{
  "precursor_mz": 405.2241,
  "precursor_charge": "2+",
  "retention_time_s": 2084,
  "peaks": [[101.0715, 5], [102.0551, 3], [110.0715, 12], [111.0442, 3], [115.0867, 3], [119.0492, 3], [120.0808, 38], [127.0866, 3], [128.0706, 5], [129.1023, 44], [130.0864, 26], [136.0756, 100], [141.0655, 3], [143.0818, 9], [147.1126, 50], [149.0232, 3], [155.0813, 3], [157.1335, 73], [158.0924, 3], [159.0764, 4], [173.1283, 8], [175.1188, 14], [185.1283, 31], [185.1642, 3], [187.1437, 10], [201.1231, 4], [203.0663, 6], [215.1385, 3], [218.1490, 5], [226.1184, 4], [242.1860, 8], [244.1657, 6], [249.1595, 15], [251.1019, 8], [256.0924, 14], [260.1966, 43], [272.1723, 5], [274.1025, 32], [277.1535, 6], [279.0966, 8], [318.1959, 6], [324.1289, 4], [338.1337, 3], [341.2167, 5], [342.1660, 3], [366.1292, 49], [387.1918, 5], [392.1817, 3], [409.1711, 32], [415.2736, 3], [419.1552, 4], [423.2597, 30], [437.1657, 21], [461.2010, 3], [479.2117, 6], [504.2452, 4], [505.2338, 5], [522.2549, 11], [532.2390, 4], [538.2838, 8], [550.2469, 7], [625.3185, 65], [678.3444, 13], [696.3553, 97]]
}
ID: IASDYLK (confidence 99%)
Modifications: none | Elemental formula: C37H60N8O12 | Calculated mass: 808.4331 Da | Mass error: +0.7 ppm | Bond coverage: 6 of 6 | Organism: Drosophila melanogaster | Observed mass: 808.434 Da | Order not fixed by the main ion series: none
Identified fragments:
147.1126: y1
260.1966: y2
423.2597: y3
538.2838: y4
625.3185: y5
696.3553: y6
185.1283: b2
550.2469: b5
129.1023: y1-H2O
130.0864: y1-NH3
242.1860: y2-H2O
678.3444: y6-H2O
532.2390: b5-H2O
157.1335: a2
244.1657: a3
522.2549: a5
141.0655: int(AS-H2O)
159.0764: int(AS)
203.0663: int(SD)
249.1595: int(YL-CO)
251.1019: int(DY-CO)
256.0924: int(ASD-H2O)
274.1025: int(ASD)
277.1535: int(YL)
279.0966: int(DY)
366.1292: int(SDY)
392.1817: int(DYL)
437.1657: int(ASDY)
479.2117: int(SDYL)
136.0756: immonium Y

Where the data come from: Organism(s): Drosophila melanogaster. Proteolysis: trypsin. MS/MS on Q Exactive, fragmentation by HCD.